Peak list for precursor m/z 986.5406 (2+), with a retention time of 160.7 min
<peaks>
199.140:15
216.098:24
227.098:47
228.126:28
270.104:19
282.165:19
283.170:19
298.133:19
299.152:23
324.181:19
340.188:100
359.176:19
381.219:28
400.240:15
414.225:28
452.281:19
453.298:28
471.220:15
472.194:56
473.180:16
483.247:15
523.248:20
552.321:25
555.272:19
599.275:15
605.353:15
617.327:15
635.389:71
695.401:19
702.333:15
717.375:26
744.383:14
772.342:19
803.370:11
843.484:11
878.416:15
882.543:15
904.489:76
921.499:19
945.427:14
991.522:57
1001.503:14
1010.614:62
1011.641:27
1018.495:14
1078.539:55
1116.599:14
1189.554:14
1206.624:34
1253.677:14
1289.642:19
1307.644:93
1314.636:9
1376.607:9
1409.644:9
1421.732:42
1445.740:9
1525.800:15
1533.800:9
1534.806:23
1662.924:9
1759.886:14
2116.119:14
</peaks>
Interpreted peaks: y5 635.389, y8 904.489, y9 991.522, y10 1078.539, y11 1206.624, y12 1307.644, y14 1533.800, y12-18 1289.642, y17-17^2+ 921.499, internal PEL 340.188
Sequence: IVPELITQSSPGDLFVTR
Reliability: 90%
Modified residues: none; Intensity explained: 34%; Bonds covered: 7 of 17; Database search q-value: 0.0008; Observed mass: 1971.067 Da

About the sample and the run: Sample details: organism: marine sediment microbial community; material: marine sediment proteome. For digestion, trypsin was used. The instrument was TripleTOF 5600.